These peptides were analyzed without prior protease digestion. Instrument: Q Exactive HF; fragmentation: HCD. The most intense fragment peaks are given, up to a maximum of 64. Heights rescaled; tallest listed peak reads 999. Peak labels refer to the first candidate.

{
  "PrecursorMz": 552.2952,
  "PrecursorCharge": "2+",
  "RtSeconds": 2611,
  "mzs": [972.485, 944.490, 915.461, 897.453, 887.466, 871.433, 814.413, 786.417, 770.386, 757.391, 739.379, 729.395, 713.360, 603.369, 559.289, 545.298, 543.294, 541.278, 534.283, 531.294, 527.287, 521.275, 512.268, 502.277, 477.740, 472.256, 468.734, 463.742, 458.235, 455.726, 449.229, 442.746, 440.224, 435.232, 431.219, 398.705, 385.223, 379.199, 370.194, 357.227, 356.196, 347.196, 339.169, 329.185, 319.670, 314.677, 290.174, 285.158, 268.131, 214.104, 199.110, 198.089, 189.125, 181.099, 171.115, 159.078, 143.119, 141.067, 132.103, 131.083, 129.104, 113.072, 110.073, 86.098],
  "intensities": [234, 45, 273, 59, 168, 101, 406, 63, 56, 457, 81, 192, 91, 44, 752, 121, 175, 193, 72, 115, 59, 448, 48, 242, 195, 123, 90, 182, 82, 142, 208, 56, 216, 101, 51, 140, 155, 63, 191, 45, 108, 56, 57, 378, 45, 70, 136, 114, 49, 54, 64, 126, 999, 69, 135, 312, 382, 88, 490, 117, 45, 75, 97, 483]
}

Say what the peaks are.
132.103 is y_1, 189.125 is y_2, 290.174 is y_3, 347.196 is y_4, 545.298 is y_6, 385.223 is b_3, 472.256 is b_4, 559.289 is b_5, 757.391 is b_7, 379.199 is b_7^2, 814.413 is b_8, 915.461 is b_9, 458.235 is b_9^2, 972.485 is b_10, 171.115 is y_2-H2O, 329.185 is y_4-H2O, 527.287 is y_6-H2O, 541.278 is b_5-H2O, 319.670 is b_6-H2O^2, 739.379 is b_7-H2O, 370.194 is b_7-H2O^2, 398.705 is b_8-H2O^2, 897.453 is b_9-H2O, 449.229 is b_9-H2O^2, 477.740 is b_10-H2O^2, 357.227 is a_3, 531.294 is a_5, 729.395 is a_7, 786.417 is a_8, 887.466 is a_9, 944.490 is a_10, 131.083 is int TG-CO, 141.067 is int TG-H2O, 159.078 is int TG, 181.099 is int PT-H2O, 199.110 is int PT, 86.098 is imm(L/I)

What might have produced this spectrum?
REVSSPTGTGL
Assignment confidence: 99%
Close rivals: none